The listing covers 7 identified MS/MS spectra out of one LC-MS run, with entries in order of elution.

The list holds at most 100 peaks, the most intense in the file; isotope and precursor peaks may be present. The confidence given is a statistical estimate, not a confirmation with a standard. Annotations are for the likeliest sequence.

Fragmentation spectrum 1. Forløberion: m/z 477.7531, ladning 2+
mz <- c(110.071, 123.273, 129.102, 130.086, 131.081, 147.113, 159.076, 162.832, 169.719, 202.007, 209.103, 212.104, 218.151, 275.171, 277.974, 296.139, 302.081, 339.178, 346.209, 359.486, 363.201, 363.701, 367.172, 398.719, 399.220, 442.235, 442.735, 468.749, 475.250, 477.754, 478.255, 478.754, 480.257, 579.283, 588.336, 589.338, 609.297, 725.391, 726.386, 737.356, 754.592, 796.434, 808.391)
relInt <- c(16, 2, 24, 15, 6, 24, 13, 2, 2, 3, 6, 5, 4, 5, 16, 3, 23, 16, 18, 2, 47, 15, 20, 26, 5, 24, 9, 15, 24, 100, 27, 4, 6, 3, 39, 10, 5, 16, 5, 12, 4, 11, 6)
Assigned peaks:
147.11 y1
218.15 y2
275.17 y3
346.21 y4
475.25 y5
588.34 y6
725.39 y7
363.20 y7^2+
796.43 y8
398.72 y8^2+
442.24 y9^2+
159.08 b2
367.17 b4
480.26 b5
609.30 b6
737.36 b8
808.39 b9
129.10 y1-H2O
130.09 y1-NH3
212.10 b3-H2O
131.08 a2
339.18 a4
468.75 precursor-H2O^2+
477.75 precursor^2+
209.10 int AH
110.07 imm H
363.70 y7^2+ isotope
399.22 y8^2+ isotope
442.74 y9^2+ isotope
478.26 precursor^2+ isotope
478.75 precursor^2+ 2nd isotope
589.34 y6 isotope
Candidates:
* ASAHIEAGAK - 0.99
Mods: none; Monoisotopic mass: 953.4930 Da; Precursor error: -1.5 ppm; Residues the ladder does not order: none

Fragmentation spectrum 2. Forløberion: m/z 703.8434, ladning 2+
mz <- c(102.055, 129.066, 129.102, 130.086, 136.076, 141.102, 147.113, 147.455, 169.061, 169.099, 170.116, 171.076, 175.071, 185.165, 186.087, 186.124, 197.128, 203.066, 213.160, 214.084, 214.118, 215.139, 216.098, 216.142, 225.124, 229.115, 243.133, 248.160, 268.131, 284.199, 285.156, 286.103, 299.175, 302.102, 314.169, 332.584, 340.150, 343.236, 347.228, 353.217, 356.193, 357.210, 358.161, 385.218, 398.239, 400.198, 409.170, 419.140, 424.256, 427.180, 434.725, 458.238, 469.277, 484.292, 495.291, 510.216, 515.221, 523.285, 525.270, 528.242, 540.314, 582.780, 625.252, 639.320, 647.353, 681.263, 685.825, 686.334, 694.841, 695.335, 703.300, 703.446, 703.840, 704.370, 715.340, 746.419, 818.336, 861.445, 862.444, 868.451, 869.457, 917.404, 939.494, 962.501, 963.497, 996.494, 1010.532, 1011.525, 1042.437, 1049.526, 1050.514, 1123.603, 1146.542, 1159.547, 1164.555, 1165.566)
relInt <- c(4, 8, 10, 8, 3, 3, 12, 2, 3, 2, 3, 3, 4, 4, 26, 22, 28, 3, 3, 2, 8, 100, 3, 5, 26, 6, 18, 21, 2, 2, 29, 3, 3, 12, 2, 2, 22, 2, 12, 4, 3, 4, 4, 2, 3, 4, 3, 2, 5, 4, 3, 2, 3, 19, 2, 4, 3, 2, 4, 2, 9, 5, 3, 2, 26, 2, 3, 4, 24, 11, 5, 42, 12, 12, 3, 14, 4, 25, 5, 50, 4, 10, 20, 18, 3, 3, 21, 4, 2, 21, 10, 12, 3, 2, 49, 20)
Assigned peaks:
147.11 y1
248.16 y2
347.23 y3
484.29 y4
647.35 y5
746.42 y6
861.45 y7
962.50 y8
1049.53 y9
525.27 y9^2+
1164.56 y10
582.78 y10^2+
639.32 y11^2+
243.13 b2
358.16 b3
129.10 y1-H2O
130.09 y1-NH3
1146.54 y10-H2O
225.12 b2-H2O
340.15 b3-H2O
427.18 b4-H2O
1042.44 b9-H2O
102.06 a1
215.14 a2
694.84 precursor-H2O^2+
703.84 precursor^2+
175.07 int DS-CO
203.07 int DS
400.20 int VYH
419.14 int DSTD
515.22 int DVYH
136.08 imm Y
216.14 a2 isotope
862.44 y7 isotope
963.50 y8 isotope
1165.57 y10 isotope
Candidates:
* EIDSTDVYHVTK - 0.99
Mods: none; Monoisotopic mass: 1405.6725 Da; Precursor error: -0.2 ppm; Residues the ladder does not order: none
Further peaks fit a co-eluting peptide: GQVLAAPGSIETHK, charge 2, m/z 704.38; its peaks: b2 186.09, b3 285.16, y3 385.22, b4 398.24, b5 469.28, b6 540.31, y8 868.45, y9 939.49, y10 1010.53, y11 1123.60

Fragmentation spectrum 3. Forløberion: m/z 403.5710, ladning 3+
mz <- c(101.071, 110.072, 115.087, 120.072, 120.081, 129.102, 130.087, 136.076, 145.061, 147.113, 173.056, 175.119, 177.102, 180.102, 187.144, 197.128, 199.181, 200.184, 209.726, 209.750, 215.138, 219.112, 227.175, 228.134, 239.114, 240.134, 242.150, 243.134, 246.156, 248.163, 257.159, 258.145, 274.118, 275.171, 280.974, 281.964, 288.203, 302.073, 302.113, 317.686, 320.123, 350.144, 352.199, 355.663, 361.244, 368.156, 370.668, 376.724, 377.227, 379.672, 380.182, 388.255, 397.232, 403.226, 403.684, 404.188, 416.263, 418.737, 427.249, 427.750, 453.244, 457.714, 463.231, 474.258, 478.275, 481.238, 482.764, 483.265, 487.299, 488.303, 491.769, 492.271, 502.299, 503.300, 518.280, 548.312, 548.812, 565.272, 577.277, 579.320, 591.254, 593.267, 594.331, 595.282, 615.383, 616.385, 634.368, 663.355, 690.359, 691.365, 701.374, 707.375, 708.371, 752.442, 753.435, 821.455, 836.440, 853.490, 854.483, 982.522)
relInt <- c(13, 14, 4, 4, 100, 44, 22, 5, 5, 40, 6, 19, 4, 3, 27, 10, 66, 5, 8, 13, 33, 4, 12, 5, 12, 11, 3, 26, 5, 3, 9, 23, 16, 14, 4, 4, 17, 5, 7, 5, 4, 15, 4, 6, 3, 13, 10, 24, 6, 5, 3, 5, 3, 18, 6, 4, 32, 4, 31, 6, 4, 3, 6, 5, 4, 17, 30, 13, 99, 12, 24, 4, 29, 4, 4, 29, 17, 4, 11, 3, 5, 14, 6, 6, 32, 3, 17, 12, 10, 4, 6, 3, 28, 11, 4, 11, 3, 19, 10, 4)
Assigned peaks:
147.11 y1
275.17 y2
388.26 y3
502.30 y4
615.38 y5
752.44 y6
376.72 y6^2+
853.49 y7
427.25 y7^2+
491.77 y8^2+
548.31 y9^2+
227.18 b2
594.33 b5
821.46 b7
129.10 y1-H2O
130.09 y1-NH3
257.16 y2-H2O
258.15 y2-NH3
418.74 y7-NH3^2+
482.76 y8-H2O^2+
199.18 a2
350.14 int ETH-H2O
352.20 int THI
368.16 int ETH
478.28 int HINI
481.24 int IETH
101.07 imm Q
110.07 imm H
200.18 a2 isotope
377.23 y6^2+ isotope
427.75 y7^2+ isotope
483.27 y8-H2O^2+ isotope
492.27 y8^2+ isotope
503.30 y4 isotope
548.81 y9^2+ isotope
616.39 y5 isotope
Candidates:
* IIETHINIQK - 0.99
Mods: none; Monoisotopic mass: 1207.6925 Da; Precursor error: -1.1 ppm; Residues the ladder does not order: none
Further peaks fit a co-eluting peptide: DGFAQIR, charge 2, m/z 403.71; its peaks: b2 173.06, y1 175.12, y2 288.20, b3 320.12, y3 416.26, y4 487.30, y5 634.37

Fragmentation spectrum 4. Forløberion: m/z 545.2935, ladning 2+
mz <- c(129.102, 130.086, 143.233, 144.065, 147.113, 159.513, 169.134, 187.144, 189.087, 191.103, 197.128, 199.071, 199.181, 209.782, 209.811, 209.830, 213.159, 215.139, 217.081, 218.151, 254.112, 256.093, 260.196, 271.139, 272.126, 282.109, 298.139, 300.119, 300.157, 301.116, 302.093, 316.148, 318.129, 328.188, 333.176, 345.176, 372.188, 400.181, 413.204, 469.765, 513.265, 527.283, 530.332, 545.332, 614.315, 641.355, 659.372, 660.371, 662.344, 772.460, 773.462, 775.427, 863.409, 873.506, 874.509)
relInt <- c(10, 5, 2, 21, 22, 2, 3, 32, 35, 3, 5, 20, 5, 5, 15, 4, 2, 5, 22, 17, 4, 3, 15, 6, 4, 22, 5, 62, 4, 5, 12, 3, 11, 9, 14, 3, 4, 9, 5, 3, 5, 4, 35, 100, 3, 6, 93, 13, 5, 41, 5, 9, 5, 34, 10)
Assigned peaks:
147.11 y1
260.20 y2
530.33 y5
659.37 y6
772.46 y7
873.51 y8
217.08 b2
318.13 b3
129.10 y1-H2O
130.09 y1-NH3
641.36 y6-H2O
199.07 b2-H2O
300.12 b3-H2O
413.20 b4-H2O
189.09 a2
187.14 int TI-CO
197.13 int TI-H2O
213.16 int VI
215.14 int TI
271.14 int GNV
300.16 int IEG
301.12 int EGN
400.18 int EGNV
660.37 y6 isotope
773.46 y7 isotope
874.51 y8 isotope
Candidates:
* DTTIEGNVIK - 0.99
Mods: none; Monoisotopic mass: 1088.5714 Da; Precursor error: +1.0 ppm; Residues the ladder does not order: D1-T2, G6-V8

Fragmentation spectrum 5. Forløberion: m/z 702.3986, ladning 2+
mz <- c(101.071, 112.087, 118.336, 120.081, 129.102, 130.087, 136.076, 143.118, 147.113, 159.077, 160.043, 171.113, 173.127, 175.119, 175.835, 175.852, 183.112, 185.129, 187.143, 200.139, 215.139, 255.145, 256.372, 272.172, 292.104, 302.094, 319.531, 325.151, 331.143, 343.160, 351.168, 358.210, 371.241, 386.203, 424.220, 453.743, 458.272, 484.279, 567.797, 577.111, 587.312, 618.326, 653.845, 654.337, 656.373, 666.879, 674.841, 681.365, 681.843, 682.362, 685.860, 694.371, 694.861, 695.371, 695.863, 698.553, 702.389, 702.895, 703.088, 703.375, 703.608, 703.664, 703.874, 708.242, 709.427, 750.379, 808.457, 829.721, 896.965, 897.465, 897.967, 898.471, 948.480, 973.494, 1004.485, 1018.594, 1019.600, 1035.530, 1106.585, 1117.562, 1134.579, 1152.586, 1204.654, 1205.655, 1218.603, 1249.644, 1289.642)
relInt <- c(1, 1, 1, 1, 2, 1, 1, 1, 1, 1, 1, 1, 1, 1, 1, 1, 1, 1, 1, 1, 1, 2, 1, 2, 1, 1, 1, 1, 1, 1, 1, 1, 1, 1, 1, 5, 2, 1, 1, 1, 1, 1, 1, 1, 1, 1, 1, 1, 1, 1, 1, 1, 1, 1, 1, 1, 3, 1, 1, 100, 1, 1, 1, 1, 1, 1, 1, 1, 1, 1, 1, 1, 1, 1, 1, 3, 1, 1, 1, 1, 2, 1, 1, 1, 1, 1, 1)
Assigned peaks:
147.11 y1
424.22 y4
808.46 y8
1018.59 y10
1204.65 y12
666.88 y13^2+
200.14 b2
386.20 b4
709.43 b7
129.10 y1-H2O
130.09 y1-NH3
183.11 b2-NH3
358.21 a4
136.08 imm Y
1019.60 y10 isotope
1205.66 y12 isotope
Candidates:
* AKGEPIIATVGGYK - 0.99
Mods: none; Monoisotopic mass: 1402.7820 Da; Precursor error: +0.4 ppm; Residues the ladder does not order: G3-E4, P5-I6, A8-V10, G11-Y13

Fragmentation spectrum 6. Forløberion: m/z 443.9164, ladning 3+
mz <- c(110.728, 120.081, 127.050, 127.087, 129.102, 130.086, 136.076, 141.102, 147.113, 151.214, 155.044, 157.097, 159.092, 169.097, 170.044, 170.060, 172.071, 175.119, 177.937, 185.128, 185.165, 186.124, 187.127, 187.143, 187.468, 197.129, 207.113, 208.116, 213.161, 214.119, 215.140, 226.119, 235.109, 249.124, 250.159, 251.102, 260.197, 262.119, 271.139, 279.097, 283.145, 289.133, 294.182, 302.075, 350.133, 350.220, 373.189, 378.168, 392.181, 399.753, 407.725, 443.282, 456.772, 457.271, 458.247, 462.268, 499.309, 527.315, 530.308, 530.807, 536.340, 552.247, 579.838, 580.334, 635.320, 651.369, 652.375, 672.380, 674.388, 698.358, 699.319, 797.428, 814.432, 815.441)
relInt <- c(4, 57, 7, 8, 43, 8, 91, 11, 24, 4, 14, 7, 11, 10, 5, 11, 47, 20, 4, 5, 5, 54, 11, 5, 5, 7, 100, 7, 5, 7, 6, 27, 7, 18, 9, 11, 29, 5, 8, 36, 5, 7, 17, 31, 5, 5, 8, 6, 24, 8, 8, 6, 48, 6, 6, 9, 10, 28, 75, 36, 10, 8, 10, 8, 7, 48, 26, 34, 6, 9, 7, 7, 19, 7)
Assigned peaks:
175.12 y1
499.31 y4
250.16 y4^2+
350.22 y6^2+
399.75 y7^2+
456.77 y8^2+
530.31 y9^2+
579.84 y10^2+
172.07 b2
271.14 b3
155.04 b2-NH3
120.08 imm F
457.27 y8^2+ isotope
530.81 y9^2+ isotope
Candidates:
* GNVFNVSIPARR - 0.99
Mods: none; Monoisotopic mass: 1328.7313 Da; Precursor error: -3.0 ppm; Residues the ladder does not order: G1-N2, S7-I8, P9-R11

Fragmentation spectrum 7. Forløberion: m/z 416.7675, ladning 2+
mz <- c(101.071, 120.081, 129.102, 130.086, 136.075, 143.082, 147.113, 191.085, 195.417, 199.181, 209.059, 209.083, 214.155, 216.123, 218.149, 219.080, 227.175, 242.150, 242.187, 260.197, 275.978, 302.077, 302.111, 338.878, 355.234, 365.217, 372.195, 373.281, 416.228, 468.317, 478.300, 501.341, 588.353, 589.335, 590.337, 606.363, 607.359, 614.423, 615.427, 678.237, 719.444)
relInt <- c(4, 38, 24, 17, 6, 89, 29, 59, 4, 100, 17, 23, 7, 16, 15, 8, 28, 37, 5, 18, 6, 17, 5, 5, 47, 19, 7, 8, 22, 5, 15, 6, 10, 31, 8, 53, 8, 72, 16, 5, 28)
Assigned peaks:
147.11 y1
218.15 y2
365.22 y3
478.30 y4
606.36 y5
719.44 y6
227.18 b2
355.23 b3
468.32 b4
129.10 y1-H2O
130.09 y1-NH3
589.34 y5-NH3
199.18 a2
214.16 int LQ-CO
242.15 int LQ
101.07 imm Q
120.08 imm F
590.34 y5-NH3 isotope
Candidates:
* LLQLFAK - 0.99
Mods: none; Monoisotopic mass: 831.5218 Da; Precursor error: -1.7 ppm; Residues the ladder does not order: none

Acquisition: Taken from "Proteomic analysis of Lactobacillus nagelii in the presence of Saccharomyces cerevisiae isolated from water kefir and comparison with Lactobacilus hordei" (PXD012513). Experimental condition: organism: Liquorilactobacillus hordei; strain: TMW 1.1822; material: whole culture cells; treatment: none (single culture); time: 10 hour; medium: water kefir medium. Protein digestion was performed with trypsin. The peptide ions were fragmented by HCD; the mass spectrometer was Q Exactive HF.